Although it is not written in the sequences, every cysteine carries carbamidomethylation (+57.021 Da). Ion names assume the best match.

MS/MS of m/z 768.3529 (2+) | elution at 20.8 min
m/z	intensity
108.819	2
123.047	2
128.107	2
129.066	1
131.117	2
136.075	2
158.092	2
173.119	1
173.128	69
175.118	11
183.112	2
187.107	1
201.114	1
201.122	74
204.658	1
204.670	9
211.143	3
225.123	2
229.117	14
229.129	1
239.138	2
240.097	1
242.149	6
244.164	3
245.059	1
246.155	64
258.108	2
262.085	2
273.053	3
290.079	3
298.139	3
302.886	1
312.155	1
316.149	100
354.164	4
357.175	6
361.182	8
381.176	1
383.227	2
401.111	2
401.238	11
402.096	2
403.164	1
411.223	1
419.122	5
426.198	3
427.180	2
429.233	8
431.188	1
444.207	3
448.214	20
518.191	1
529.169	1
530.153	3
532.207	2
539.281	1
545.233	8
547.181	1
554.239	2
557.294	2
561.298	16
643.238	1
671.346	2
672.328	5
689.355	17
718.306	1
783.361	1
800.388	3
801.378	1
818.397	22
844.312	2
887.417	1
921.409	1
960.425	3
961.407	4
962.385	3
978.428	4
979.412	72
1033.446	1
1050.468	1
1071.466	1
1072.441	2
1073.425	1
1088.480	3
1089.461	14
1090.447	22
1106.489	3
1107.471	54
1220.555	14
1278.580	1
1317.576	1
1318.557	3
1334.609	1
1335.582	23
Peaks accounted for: 158.092 [y1-NH3], 173.128 [a2], 175.118 [y1], 183.112 [b2-H2O], 201.122 [b2], 229.117 [int(LD)], 229.129 [y2-NH3], 240.097 [int(EQ-H2O)], 242.149 [int(QL)], 246.155 [y2], 258.108 [int(EQ)], 262.085 [int(Q(+0.98)C-CO)], 290.079 [int(Q(+0.98)C)], 298.139 [b3-H2O], 316.149 [b3], 361.182 [y3], 401.111 [int(Q(+0.98)CE-H2O)], 401.238 [a4], 403.164 [int(IQ(+0.98)C)], 411.223 [b4-H2O], 419.122 [int(Q(+0.98)CE)], 429.233 [b4], 431.188 [y4-NH3], 444.207 [int(QLSD)], 448.214 [y4], 518.191 [int(DIQ(+0.98)C)], 532.207 [int(IQ(+0.98)CE)], 545.233 [y9-H2O^2+], 547.181 [int(Q(+0.98)CEQ)], 554.239 [y9^2+], 561.298 [y5], 671.346 [y6-H2O], 672.328 [y6-NH3], 689.355 [y6], 718.306 [b6], 800.388 [y7-H2O], 801.378 [y7-NH3], 818.397 [y7], 960.425 [y8-H2O], 961.407 [y8-NH3], 978.428 [y8], 1071.466 [b9-NH3], 1088.480 [b9], 1089.461 [y9-H2O], 1090.447 [y9-NH3], 1107.471 [y9], 1220.555 [y10], 1317.576 [y11-H2O], 1318.557 [y11-NH3], 1335.582 [y11]
Leading candidate: SLDIQ(+0.98)CEQLSDAR (confidence 0.95)
Modifications: deamidation on Q5; Chemical formula: C61H102N18O26S; Theoretical neutral mass: 1534.6933 Da; Explained intensity: 80%; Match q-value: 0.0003; Protein match: Ribonuclease inhibitor (Rnh1, Q91VI7); Neutral mass: 1534.691 Da

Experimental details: Source organism: Mus musculus. Recorded for this sample: genotype: wild type; treatment: anti-MCCA antibody pull-down. The proteins were cleaved with trypsin. Instrument: Q Exactive, HCD.